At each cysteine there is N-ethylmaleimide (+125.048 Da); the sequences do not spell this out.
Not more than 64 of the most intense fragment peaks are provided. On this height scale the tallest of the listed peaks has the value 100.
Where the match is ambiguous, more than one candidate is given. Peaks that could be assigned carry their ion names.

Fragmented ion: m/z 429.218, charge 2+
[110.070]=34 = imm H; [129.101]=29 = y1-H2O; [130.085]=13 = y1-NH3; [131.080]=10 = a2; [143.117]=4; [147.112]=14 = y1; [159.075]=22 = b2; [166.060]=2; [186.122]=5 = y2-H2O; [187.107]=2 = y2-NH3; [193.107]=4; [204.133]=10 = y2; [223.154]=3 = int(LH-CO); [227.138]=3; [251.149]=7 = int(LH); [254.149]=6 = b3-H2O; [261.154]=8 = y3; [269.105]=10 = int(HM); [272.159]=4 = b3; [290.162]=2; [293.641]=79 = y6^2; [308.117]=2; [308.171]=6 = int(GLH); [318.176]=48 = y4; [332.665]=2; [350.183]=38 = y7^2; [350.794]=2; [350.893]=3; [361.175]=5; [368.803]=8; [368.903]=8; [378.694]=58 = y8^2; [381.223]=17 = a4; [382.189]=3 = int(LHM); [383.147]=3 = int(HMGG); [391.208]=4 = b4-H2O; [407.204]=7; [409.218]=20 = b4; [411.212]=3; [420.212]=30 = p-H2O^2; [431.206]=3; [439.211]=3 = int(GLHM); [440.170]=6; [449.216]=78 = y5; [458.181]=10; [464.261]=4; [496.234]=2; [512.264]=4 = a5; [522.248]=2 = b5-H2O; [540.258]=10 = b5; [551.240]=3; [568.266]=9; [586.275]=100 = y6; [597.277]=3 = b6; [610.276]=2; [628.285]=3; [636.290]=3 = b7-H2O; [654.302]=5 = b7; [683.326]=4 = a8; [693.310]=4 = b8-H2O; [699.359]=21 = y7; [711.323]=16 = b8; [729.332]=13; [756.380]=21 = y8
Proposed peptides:
- TGLHMGGGK (0.99)
Molecular formula: C35H60N12O11S
Calculated monoisotopic mass: 856.4225 Da
Matched intensity: 87%
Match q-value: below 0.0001
Precursor neutral mass: 856.421 Da
Residues whose order the peaks leave open: none

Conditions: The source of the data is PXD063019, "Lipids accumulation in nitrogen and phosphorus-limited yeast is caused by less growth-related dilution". Organisms in this study: Yarrowia lipolytica and Rhodotorula toruloides. Conditions of this sample: strain: IFO0880; material: cells; method: label-free data-dependent acquisition, Orbitrap Fusion Lumos. Cleavage enzyme: trypsin. Fragmentation type: HCD.